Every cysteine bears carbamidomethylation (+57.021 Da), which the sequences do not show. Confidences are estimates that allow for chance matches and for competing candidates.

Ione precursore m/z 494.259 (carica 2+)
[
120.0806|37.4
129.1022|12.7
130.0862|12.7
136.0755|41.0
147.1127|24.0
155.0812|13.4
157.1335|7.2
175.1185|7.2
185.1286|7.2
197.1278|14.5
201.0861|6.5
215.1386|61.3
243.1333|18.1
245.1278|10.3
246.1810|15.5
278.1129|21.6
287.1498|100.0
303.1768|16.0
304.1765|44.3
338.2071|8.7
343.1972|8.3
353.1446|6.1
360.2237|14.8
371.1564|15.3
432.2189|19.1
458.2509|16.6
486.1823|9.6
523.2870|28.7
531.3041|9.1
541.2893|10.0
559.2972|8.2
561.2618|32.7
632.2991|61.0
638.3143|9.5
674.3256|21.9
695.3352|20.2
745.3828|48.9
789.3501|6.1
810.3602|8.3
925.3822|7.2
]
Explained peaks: 175.1185 is y1, 215.1386 is a2, 243.1333 is b2, 303.1768 is y3, 338.2071 is b3-H2O, 432.2189 is y4, 561.2618 is y5, 632.2991 is y6, 745.3828 is y7
Candidates, best first:
  EILAEEAGR [99%]
Modifications: none
Molecular formula: C41H70N12O16
Calculated monoisotopic mass: 986.5033 Da
Matched intensity: 32%
Bonds covered: 6 of 8
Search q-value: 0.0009
Protein match: Small ribosomal subunit protein uS2 (rpsB, Q1LNF8)
Position in protein: 77-85
Precursor neutral mass: 986.503 Da
Residues whose order the peaks leave open: E1-I2, A7-G8

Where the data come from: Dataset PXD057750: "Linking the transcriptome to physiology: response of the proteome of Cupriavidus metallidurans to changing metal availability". Organism of origin: Cupriavidus metallidurans CH34. Proteolytic enzyme: trypsin. Data were collected with HCD fragmentation on Orbitrap Exploris 480.